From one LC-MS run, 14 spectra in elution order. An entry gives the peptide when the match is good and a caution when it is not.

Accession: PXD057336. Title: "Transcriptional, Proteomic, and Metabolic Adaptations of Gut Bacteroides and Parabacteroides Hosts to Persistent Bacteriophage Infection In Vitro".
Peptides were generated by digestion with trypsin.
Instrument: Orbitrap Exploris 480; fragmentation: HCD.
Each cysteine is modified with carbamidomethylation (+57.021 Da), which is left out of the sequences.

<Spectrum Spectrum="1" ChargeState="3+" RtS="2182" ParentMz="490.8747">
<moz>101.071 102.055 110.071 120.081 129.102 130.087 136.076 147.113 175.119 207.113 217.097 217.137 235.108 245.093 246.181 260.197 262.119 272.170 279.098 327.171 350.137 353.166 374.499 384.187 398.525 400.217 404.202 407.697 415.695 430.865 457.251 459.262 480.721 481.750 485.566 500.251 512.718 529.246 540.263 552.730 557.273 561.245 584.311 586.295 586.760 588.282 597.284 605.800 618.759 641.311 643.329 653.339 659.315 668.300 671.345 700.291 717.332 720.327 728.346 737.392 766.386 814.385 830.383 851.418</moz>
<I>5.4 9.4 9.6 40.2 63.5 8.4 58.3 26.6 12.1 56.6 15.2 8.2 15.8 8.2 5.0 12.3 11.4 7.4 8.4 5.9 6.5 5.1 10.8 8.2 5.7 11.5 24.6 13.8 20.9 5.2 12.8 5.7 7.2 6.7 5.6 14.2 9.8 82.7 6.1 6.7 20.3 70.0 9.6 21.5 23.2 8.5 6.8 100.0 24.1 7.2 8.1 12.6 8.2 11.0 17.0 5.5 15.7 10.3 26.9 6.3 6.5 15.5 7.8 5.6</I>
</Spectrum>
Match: AYDPAAM[+15.9949]DECRR (prob. 90%)
Elemental formula: C58H91N19O22S2 | Precursor mass error: -0.3 ppm
What each peak is: 102.055: imm E; 136.076: imm Y; 175.119: y1+; 207.113: a2+; 217.097: b2-H2O+; 235.108: b2+; 350.137: b3+; 374.499: y9+++; 480.721: y8-CH4SO++; 512.718: y8++; 529.246: y9-CH4SO++; 552.730: y9-NH3++; 561.245: y9++; 586.760: y10-CH4SO++; 618.759: y10++; 700.291: y11++
Looks chimeric with: VRVDNSASTYTEK, 3+, precursor 490.58. Ions: 147.113: y1+; 540.263: y4+; 584.311: b5+; 641.311: y5+; 671.345: b6+; 728.346: y6+

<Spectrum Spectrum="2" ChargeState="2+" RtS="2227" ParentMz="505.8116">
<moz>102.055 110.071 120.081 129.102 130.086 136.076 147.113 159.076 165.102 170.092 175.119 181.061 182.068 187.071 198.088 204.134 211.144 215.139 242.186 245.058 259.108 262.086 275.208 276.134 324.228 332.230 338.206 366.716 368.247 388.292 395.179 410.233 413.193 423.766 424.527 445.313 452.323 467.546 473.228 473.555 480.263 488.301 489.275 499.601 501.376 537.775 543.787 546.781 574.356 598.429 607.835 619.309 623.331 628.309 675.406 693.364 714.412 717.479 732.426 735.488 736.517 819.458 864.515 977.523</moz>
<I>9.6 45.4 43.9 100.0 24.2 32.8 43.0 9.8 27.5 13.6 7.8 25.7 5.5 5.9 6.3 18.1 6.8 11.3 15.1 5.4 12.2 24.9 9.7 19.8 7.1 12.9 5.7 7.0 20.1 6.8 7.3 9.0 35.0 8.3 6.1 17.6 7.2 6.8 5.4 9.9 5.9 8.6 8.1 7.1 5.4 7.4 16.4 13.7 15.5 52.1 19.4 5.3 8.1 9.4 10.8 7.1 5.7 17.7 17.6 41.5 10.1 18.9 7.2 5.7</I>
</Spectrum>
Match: FQHPILKK (prob. 99%)
Elemental formula: C49H79N13O10 | Precursor mass error: +1.3 ppm
What each peak is: 110.071: imm H; 120.081: imm F; 129.102: y1-H2O+; 130.086: y1-NH3+; 147.113: y1+; 259.108: b2-NH3+; 275.208: y2+; 276.134: b2+; 324.228: int. PIL; 368.247: y6++; 388.292: y3+; 395.179: b3-H2O+; 413.193: b3+; 423.766: y7-NH3++; 452.323: int. PILK; 501.376: y4+; 598.429: y5+; 623.331: b5+; 735.488: y6+; 864.515: b7+
Looks chimeric with: NM[+15.9949]YNGTSGTELKGK, 3+, precursor 505.91. Ions: 204.134: y2+; 262.086: b2+; 332.230: y3+; 445.313: y4+; 574.356: y5+; 675.406: y6+; 732.426: y7+; 819.458: y8+; 977.523: y10+

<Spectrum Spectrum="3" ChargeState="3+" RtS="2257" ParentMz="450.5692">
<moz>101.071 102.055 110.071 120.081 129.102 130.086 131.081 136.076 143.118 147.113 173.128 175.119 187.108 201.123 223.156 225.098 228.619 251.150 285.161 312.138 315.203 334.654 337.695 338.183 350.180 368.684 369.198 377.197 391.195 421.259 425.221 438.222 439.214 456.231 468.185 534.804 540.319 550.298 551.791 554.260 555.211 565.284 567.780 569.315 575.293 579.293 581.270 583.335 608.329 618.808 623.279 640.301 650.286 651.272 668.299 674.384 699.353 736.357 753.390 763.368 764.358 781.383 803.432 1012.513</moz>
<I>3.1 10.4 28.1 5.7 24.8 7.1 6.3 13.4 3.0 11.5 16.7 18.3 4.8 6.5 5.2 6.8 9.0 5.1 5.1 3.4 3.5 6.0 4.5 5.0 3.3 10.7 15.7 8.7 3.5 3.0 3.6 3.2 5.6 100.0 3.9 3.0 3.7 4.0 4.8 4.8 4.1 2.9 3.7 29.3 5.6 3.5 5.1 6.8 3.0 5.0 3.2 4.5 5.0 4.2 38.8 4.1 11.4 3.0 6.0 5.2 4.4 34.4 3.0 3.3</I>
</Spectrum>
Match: ISHSENLLSGHR (prob. 99%)
Elemental formula: C56H92N20O19 | Precursor mass error: +0.7 ppm
What each peak is: 102.055: imm E; 110.071: imm H; 173.128: a2+; 175.119: y1+; 201.123: b2+; 225.098: int. SH; 228.619: y4++; 285.161: y5++; 334.654: b6++; 338.183: b3+; 369.198: y3+; 391.195: b7++; 438.222: y4-H2O+; 456.231: y4+; 468.185: int. HSEN; 554.260: b5+; 569.315: y5+; 575.293: y10++; 579.293: b11-H2O++; 618.808: y11++; 640.301: a6+; 650.286: b6-H2O+; 651.272: b6-NH3+; 668.299: b6+; 753.390: a7+; 763.368: b7-H2O+; 764.358: b7-NH3+; 781.383: b7+; 1012.513: y9+

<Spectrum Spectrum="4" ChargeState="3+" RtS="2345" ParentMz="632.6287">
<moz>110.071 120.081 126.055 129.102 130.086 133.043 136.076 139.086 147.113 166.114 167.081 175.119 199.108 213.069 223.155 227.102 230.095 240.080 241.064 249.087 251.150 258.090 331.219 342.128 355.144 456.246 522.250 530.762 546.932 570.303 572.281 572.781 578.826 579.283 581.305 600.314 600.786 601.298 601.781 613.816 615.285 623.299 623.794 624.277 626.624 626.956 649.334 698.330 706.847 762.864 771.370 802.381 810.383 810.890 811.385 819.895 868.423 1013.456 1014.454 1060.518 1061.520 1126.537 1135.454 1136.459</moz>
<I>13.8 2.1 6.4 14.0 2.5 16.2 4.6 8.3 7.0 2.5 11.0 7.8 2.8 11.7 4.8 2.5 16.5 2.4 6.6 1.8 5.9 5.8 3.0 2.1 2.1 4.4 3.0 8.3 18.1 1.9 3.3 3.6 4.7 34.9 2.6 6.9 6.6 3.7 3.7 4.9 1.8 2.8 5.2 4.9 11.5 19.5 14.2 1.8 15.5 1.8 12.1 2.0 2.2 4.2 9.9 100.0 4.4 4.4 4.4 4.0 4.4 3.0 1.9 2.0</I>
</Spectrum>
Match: CPPEDASVEHLSGGERR (prob. 85%); or CPPEDATVDHLSGGERR (prob. 15%)
More than one peptide fits the precursor and some of the fragments.
Elemental formula: C76H122N26O29S | Precursor mass error: +2.7 ppm
What each peak is (first sequence): 110.071: imm H; 133.043: a1+; 166.114: y2++; 175.119: y1+; 199.108: int. PE-CO; 223.155: int. HL-CO; 227.102: int. PE; 230.095: a2+; 240.080: b2-H2O+; 251.150: int. HL; 258.090: b2+; 331.219: y2+; 342.128: int. PED; 355.144: b3+; 456.246: y8++; 546.932: y15+++; 570.303: y10++; 579.283: y16+++; 613.816: y11++; 626.624: parent-H2O+++; 626.956: parent-NH3+++; 649.334: y12++; 698.330: y13-NH3++; 706.847: y13++; 771.370: y14++; 810.890: y15-H2O++; 811.385: y15-NH3++; 819.895: y15++; 868.423: y16++

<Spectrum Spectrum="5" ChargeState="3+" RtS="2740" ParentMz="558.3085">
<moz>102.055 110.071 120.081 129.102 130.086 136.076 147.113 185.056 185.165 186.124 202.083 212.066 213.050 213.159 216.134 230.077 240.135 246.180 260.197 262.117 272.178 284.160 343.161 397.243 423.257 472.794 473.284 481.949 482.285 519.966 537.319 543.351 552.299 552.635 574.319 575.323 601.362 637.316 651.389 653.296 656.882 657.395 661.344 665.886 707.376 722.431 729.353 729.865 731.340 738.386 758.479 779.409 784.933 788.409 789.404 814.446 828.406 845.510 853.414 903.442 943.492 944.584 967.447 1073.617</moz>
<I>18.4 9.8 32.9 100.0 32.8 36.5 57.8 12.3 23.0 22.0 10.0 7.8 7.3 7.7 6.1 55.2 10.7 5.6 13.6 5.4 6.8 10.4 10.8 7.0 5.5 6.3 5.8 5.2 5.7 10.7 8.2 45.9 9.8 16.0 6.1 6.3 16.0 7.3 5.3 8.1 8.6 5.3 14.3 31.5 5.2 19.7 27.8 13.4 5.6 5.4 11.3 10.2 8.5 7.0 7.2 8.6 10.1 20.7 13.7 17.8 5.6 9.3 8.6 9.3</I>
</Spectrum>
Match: DNIEKEVSSKPSVIK (prob. 50%); or DNIEKEVSSKPSVLK (prob. 50%)
The sequence fits with Ile and with Leu.
What each peak is (first sequence): 102.055: imm E; 129.102: y1-H2O+; 130.086: y1-NH3+; 147.113: y1+; 202.083: a2+; 212.066: b2-H2O+; 213.050: b2-NH3+; 216.134: int. SK; 230.077: b2+; 260.197: y2+; 272.178: y5++; 284.160: int. PSV; 343.161: b3+; 397.243: int. PSVI; 423.257: y8++; 472.794: y9++; 481.949: y13+++; 482.285: y13+++ isotope; 519.966: y14+++; 537.319: y10++; 543.351: y5+; 552.299: parent-H2O+++; 552.635: parent-NH3+++; 601.362: y11++; 656.882: y12-H2O++; 665.886: y12++; 707.376: b13++; 722.431: y13++; 729.353: b6+; 758.479: y7+; 828.406: b7+; 845.510: y8+; 944.584: y9+; 1073.617: y10+
Looks chimeric with: LVNQGMIQGR, 2+, precursor 558.30. Ions: 213.159: b2+; 473.284: y4+; 661.344: y6+; 789.404: y7+; 903.442: y8+

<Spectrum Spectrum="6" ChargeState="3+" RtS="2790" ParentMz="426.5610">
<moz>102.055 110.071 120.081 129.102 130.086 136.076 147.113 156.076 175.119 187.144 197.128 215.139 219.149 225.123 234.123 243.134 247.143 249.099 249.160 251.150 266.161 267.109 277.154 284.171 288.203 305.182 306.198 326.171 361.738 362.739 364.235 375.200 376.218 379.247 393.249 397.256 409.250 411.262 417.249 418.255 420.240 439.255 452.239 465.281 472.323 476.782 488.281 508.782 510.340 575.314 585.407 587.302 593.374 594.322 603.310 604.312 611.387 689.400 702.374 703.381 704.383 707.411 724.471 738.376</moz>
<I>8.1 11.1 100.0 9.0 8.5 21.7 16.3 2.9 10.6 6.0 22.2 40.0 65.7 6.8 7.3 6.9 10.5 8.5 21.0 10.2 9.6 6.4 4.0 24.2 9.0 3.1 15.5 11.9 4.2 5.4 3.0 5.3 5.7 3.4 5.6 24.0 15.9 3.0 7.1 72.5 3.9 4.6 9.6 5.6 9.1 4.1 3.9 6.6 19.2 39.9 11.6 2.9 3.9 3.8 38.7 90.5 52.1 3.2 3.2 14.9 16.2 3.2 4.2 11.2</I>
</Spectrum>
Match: NFINRPM[+15.9949]LEK (prob. 85%)
Elemental formula: C56H92N16O16S | Precursor mass error: +1.1 ppm
What each peak is: 102.055: imm E; 120.081: imm F; 129.102: y1-H2O+; 130.086: y1-NH3+; 147.113: y1+; 234.123: a2+; 375.200: b3+; 420.240: y7-CH4SO++; 452.239: y7++; 476.782: y8-CH4SO++; 508.782: y8++

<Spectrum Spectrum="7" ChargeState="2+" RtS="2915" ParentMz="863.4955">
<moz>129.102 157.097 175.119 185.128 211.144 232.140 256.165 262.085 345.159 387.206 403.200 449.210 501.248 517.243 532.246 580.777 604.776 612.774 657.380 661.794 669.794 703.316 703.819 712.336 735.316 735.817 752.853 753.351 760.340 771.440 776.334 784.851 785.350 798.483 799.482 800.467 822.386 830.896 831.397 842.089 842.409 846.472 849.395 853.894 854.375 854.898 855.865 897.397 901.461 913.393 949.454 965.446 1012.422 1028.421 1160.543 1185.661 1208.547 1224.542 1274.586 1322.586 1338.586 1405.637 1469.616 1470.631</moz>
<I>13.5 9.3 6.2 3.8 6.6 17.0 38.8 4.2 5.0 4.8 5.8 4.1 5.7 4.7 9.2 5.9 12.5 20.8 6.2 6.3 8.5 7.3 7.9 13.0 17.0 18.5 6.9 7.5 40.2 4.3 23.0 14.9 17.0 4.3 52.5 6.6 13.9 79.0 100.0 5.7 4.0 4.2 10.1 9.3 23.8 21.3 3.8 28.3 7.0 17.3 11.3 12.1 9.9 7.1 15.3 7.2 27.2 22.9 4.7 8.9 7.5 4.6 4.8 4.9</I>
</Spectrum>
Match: ALLDKGVKIEQVNGNK (prob. 90%)
Elemental formula: C75H132N22O24 | Precursor mass error: -1.2 ppm
What each peak is: 129.102: y1-H2O+; 185.128: b2+; 657.380: y12++; 771.440: y14++; 901.461: y8+; 1185.661: y11+
Looks chimeric with: GVVMNPVDHPM[+15.9949]GGGEGR, 2+, precursor 862.89. Ions: 157.097: b2+; 175.119: y1+; 232.140: y2+; 256.165: b3+; 387.206: b4+; 501.248: b5+; 532.246: y6+; 776.334: y8+; 913.393: y9+; 949.454: b9+; 1028.421: y10+; 1224.542: y12+; 1338.586: y13+; 1469.616: y14+

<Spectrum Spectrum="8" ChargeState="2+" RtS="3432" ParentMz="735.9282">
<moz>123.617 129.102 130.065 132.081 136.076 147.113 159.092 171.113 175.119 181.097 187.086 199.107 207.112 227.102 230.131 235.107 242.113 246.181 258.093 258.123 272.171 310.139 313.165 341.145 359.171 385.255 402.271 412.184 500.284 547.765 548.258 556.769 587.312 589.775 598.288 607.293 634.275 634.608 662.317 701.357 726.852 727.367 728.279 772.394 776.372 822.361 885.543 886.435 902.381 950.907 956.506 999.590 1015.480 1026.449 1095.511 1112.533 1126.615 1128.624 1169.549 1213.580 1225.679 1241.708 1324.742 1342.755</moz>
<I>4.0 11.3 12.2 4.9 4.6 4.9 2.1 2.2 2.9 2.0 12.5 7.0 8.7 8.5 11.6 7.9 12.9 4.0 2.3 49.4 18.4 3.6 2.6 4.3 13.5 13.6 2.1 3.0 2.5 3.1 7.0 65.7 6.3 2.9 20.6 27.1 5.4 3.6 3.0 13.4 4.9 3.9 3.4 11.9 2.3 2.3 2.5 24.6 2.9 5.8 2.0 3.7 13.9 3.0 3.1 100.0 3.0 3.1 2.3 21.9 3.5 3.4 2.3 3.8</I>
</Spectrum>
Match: KTLENGEIALGVVK (prob. 90%)
Elemental formula: C65H115N17O21 | Precursor mass error: -2.4 ppm
What each peak is: 129.102: y1-H2O+; 147.113: y1+; 246.181: y2+; 402.271: y4+; 885.543: y9+; 956.506: b9+; 999.590: y10+; 1126.615: b11+; 1128.624: y11+; 1225.679: b12+; 1241.708: y12+; 1324.742: b13+; 1342.755: y13+
Looks chimeric with: AWTPENANSDIPR, 2+, precursor 735.85. Ions: 175.119: y1+; 258.123: b2+; 272.171: y2+; 359.171: b3+; 385.255: y3+; 500.284: y4+; 587.312: y5+; 701.357: y6+; 772.394: y7+; 886.435: y8+; 1015.480: y9+; 1112.533: y10+; 1213.580: y11+

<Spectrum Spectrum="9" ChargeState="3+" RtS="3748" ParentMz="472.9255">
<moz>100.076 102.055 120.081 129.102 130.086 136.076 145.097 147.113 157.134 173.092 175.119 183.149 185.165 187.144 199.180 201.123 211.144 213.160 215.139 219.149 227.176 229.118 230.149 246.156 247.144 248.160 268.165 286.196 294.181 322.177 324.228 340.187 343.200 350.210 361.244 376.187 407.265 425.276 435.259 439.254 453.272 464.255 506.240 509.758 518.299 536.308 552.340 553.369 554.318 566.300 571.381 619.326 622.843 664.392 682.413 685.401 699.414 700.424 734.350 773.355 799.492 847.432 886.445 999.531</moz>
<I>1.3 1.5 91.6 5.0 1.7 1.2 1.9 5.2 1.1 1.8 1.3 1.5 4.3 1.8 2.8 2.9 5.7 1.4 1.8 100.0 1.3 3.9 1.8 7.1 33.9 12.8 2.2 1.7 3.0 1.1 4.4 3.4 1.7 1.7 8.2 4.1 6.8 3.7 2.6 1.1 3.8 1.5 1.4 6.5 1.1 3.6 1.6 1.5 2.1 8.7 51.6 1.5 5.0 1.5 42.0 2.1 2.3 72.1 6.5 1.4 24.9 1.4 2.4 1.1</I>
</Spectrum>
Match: ATILALGEMRDAR (prob. 90%)
Elemental formula: C59H105N19O19S | Precursor mass error: -0.6 ppm
What each peak is: 102.055: imm E; 145.097: a2+; 173.092: b2+; 175.119: y1+; 246.156: y2+; 268.165: b3-H2O+; 509.758: y9++; 566.300: y10++; 622.843: y11++
Looks chimeric with: FVEPLITK, 2+, precursor 473.78. Ions: 147.113: y1+; 247.144: b2+; 248.160: y2+; 361.244: y3+; 376.187: b3+; 571.381: y5+; 700.424: y6+; 799.492: y7+

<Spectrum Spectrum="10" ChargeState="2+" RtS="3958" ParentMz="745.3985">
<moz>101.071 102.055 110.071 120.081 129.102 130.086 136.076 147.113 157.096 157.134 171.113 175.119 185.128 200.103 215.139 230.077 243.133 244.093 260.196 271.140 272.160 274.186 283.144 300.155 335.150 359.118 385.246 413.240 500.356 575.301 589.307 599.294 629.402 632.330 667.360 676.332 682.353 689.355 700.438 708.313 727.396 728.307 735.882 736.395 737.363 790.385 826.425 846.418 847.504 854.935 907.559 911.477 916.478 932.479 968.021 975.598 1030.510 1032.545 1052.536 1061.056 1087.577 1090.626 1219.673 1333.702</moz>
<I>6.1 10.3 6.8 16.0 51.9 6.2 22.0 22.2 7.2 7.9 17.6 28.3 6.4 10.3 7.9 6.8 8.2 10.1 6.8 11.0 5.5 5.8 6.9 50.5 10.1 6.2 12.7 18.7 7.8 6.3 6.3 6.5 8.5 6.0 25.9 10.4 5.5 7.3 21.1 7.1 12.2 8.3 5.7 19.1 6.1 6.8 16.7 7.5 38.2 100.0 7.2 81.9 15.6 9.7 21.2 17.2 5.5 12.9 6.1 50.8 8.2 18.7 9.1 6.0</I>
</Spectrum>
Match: GVNEDKFAEIIVR (prob. 90%)
Elemental formula: C66H108N18O21 | Precursor mass error: -7.5 ppm
What each peak is: 102.055: imm E; 120.081: imm F; 129.102: a2+; 157.096: b2+; 175.119: y1+; 271.140: b3+; 274.186: y2+; 359.118: int. NED; 500.356: y4+; 629.402: y5+; 667.360: y11++; 700.438: y6+; 736.395: parent-H2O++; 790.385: b7+; 847.504: y7+; 975.598: y8+; 1090.626: y9+; 1219.673: y10+; 1333.702: y11+

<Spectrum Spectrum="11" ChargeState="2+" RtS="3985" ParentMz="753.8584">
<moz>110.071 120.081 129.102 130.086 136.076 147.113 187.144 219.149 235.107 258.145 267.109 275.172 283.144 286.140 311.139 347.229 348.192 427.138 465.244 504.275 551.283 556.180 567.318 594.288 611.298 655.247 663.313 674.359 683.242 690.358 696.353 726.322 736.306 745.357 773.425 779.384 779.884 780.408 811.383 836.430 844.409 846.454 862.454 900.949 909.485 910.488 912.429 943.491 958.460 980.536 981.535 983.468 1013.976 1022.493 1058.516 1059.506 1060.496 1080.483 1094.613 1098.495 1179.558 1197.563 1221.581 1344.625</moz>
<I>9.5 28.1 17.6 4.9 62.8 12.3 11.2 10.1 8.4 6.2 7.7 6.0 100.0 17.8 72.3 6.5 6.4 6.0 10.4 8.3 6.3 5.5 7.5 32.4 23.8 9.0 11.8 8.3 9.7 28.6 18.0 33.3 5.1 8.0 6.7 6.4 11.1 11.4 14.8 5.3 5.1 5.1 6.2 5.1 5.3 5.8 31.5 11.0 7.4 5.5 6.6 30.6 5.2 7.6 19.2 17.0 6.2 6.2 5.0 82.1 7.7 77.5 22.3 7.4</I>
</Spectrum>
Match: DGIYDYTKFEGAK (prob. 99%)
Elemental formula: C69H99N15O23 | Precursor mass error: -1.0 ppm
What each peak is: 120.081: imm F; 129.102: y1-H2O+; 130.086: y1-NH3+; 136.076: imm Y; 147.113: y1+; 258.145: a3+; 275.172: y3+; 286.140: b3+; 551.283: y5+; 611.298: y10++; 696.353: y12++; 943.491: y8+; 1058.516: y9+; 1221.581: y10+
Looks chimeric with: YFVDATDEGYTVK, 2+, precursor 754.35. Ions: 311.139: b2+; 347.229: y3+; 567.318: y5+; 811.383: y7+; 912.429: y8+; 983.468: y9+; 1098.495: y10+; 1197.563: y11+; 1344.625: y12+

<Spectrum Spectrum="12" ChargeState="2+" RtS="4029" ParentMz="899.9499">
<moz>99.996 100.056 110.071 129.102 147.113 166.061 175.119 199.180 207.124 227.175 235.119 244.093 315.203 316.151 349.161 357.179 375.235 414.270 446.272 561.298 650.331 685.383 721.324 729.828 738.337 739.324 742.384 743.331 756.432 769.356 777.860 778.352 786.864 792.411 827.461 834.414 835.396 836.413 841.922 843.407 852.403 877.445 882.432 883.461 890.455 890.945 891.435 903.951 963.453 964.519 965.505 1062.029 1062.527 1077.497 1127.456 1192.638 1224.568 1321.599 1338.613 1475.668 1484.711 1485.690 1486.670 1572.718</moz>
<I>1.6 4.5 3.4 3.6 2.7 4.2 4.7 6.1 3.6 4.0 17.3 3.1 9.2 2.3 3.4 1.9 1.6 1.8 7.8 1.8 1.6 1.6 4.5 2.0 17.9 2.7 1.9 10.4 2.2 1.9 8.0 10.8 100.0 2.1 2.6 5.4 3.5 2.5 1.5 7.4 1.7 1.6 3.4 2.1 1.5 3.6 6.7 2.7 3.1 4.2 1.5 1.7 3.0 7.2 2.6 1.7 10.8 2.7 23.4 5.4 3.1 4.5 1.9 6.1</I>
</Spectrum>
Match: ILPHNFNELCDASIR (prob. 99%)
Elemental formula: C78H123N23O24S | Precursor mass error: +1.1 ppm
What each peak is: 110.071: imm H; 175.119: y1+; 199.180: a2+; 207.124: int. PH-CO; 227.175: b2+; 235.119: int. PH; 244.093: int. NE; 349.161: int. PHN; 357.179: int. NEL; 375.235: y3+; 446.272: y4+; 561.298: y5+; 721.324: y6+; 729.828: y12-NH3++; 738.337: y12++; 777.860: y13-H2O++; 778.352: y13-NH3++; 786.864: y13++; 834.414: y7+; 843.407: y14++; 890.945: parent-H2O++; 891.435: parent-NH3++; 963.453: y8+; 1077.497: y9+; 1224.568: y10+; 1338.613: y11+; 1475.668: y12+; 1572.718: y13+

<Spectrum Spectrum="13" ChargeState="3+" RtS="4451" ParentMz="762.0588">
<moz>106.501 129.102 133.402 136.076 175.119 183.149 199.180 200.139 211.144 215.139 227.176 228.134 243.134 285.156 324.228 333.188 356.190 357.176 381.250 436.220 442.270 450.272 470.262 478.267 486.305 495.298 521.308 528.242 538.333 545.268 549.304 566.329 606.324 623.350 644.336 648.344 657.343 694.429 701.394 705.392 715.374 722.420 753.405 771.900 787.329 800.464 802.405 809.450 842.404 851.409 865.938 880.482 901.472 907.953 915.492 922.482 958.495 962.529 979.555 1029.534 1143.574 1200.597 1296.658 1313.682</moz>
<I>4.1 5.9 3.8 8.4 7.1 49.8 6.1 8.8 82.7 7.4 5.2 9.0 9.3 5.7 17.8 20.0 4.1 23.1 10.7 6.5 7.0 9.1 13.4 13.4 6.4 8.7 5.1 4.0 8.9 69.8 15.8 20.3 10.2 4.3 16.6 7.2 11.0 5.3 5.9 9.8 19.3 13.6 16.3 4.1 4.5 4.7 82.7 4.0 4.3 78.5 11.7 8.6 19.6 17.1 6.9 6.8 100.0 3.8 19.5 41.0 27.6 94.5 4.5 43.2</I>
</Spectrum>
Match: IENILPGGSEDMIDVSGAPNKK (prob. 90%)
Elemental formula: C97H162N26O35S | Precursor mass error: +5.6 ppm
What each peak is: 129.102: y1-H2O+; 215.139: a2+; 243.134: b2+; 357.176: b3+; 442.270: a4+; 470.262: b4+; 486.305: y4+; 701.394: y7+; 800.464: y8+; 842.404: y17-H2O++; 851.409: y17++; 907.953: y18++; 915.492: y9+

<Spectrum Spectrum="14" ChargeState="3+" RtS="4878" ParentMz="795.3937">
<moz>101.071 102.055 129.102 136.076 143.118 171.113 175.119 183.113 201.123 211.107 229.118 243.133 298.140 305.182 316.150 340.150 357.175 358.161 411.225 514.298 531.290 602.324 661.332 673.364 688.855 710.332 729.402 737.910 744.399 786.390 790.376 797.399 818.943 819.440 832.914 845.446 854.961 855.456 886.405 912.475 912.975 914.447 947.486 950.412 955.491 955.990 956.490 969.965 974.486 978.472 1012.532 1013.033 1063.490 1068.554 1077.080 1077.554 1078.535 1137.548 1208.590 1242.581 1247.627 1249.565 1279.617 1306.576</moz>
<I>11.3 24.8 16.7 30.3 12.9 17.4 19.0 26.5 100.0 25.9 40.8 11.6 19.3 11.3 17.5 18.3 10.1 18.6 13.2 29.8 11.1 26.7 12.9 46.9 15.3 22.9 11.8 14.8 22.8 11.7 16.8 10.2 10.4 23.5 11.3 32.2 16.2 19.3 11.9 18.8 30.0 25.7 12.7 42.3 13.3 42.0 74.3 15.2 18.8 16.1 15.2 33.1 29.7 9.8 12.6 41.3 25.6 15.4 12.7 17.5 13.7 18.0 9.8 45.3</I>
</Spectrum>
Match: DISLQYAADKAAYETAAAQVER (prob. 99%)
Elemental formula: C103H162N28O37 | Precursor mass error: -2.6 ppm
What each peak is: 101.071: imm Q; 102.055: imm E; 136.076: imm Y; 175.119: y1+; 201.123: a2+; 211.107: b2-H2O+; 229.118: b2+; 298.140: b3-H2O+; 316.150: b3+; 357.175: int. QVE; 411.225: b4-H2O+; 531.290: y4+; 602.324: y5+; 673.364: y6+; 744.399: y7+; 797.399: y15++; 832.914: y16++; 845.446: y8+; 914.447: y17++; 969.965: y18-NH3++; 974.486: y9+; 978.472: y18++; 1078.535: y20++; 1137.548: y10+; 1208.590: y11+; 1247.627: b12+; 1279.617: y12+
Looks chimeric with: GLIGGELCEM[+15.9949]PLER, 2+, precursor 795.38. Ions: 171.113: b2+; 514.298: y4+; 661.332: y5+; 790.376: y6+; 950.412: y7+; 1063.490: y8+; 1306.576: y11+